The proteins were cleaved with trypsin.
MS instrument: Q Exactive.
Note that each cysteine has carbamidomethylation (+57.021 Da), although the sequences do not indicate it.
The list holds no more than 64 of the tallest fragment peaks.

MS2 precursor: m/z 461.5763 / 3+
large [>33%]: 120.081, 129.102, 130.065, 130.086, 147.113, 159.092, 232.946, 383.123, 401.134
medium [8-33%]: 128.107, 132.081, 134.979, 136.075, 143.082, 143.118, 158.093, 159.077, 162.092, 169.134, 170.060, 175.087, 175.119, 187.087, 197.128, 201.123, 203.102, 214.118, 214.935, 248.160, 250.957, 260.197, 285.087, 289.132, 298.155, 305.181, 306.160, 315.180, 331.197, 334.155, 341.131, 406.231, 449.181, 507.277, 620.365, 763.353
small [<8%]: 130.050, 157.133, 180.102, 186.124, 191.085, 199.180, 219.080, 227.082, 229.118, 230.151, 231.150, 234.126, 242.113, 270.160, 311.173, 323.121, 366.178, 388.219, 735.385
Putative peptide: KWFWDLTTGTK (confidence 0.95)
Elemental formula: C67H95N15O17; Calculated monoisotopic mass: 1381.7030 Da; Precursor error: +2.9 ppm; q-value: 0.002
Peak identities:
ion	m/z
y1 +K	147.113
y2 +T	248.160
y3 +G	305.181
y4 +T	406.231
y5 +T	507.277
y6 +L	620.365
y7 +D	735.385
b2 +KW	315.180
b2^2+	158.093
b5 +FWD	763.353
y1-18	129.102
y1-17	130.086
y2-18	230.151
y4-18	388.219
b2-17	298.155
FWD internal	449.181
immonium F	120.081
immonium W	159.092